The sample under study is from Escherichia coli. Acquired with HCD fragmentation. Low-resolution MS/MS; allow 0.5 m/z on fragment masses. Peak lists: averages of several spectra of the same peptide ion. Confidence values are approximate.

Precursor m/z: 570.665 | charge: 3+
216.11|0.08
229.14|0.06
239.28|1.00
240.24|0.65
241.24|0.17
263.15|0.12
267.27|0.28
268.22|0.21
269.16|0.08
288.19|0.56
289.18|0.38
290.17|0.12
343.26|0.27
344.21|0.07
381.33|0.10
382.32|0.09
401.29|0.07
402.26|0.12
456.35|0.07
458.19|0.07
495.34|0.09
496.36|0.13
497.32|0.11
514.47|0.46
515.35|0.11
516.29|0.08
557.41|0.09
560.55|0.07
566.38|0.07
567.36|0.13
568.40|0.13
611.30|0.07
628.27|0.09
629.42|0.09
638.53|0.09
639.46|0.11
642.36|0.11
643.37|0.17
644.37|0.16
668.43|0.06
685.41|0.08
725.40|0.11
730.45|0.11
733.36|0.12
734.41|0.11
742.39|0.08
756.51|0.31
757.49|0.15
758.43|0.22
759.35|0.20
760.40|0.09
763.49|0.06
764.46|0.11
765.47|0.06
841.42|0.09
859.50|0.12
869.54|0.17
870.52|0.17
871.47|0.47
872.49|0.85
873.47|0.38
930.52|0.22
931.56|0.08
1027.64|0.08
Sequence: NTDAILNVIAQTLPVK
How sure: high
Theoretical neutral mass: 1708.9723 Da
Intensity explained: 18%
Protein match: Ferric citrate uptake sigma factor regulator FecR (fecR, P23485)
Ion assignments: y3 +PVK (343.26), y4 +L (456.35), y5 +T (557.41), y6 +Q (685.41), y7 +A (756.51), y8 +I (869.54), b2 +NT (216.11), b4 +DA (402.26), b6 +IL (628.27), b7 +N (742.39), b8 +V (841.42), b14^2 (733.36), y6-NH3 (668.43), b6-NH3 (611.30), b7-NH3 (725.40), b11-H2O^2 (568.40), y7+i (757.49)